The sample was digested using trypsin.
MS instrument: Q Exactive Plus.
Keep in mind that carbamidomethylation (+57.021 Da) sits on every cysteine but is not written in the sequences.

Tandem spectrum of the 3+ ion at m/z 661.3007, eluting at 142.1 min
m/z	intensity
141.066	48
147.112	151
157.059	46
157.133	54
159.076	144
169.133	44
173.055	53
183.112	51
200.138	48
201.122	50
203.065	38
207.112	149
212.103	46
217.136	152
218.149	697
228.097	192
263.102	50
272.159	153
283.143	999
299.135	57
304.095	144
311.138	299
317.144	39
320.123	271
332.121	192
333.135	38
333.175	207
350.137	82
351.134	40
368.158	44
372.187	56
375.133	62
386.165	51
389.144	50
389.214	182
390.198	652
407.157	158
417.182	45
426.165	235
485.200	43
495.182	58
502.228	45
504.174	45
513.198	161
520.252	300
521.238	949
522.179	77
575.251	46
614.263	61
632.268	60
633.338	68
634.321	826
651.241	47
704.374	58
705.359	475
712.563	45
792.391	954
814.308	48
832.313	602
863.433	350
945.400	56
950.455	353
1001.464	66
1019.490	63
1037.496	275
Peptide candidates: {"YFDSFGDLSSASAIMGN[Deamidated]AK": "99%"}
Elemental formula: C87H128N20O31S; Calculated mass: 1980.8775 Da; Precursor mass error: +1.4 ppm; Intensity explained: 83%; Backbone bonds with an ion: 15 of 18; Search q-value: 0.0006; Neutral mass: 1980.880 Da
Matched peaks: 141.066 = int(SA-H2O); 147.112 = y1; 159.076 = int(SA); 173.055 = int(GD); 200.138 = y2-H2O; 201.122 = y2-NH3; 203.065 = int(DS); 218.149 = y2; 263.102 = int(FD); 272.159 = int(SAI); 283.143 = a2; 304.095 = int(MGN[Deamidated]); 311.138 = b2; 317.144 = int(SASA); 320.123 = int(FGD); 332.121 = int(FDS-H2O); 333.175 = y3; 350.137 = int(FDS); 372.187 = y4-H2O; 375.133 = int(MGN[Deamidated]A); 390.198 = y4; 407.157 = int(DSFG); 417.182 = int(IMGN[Deamidated]); 426.165 = b3; 485.200 = a4; 495.182 = b4-H2O; 513.198 = b4; 521.238 = y5; 634.321 = y6; 705.359 = y7; 792.391 = y8; 814.308 = b7-H2O; 832.313 = b7; 863.433 = y9; 945.400 = b8; 950.455 = y10; 1019.490 = y11-H2O; 1037.496 = y11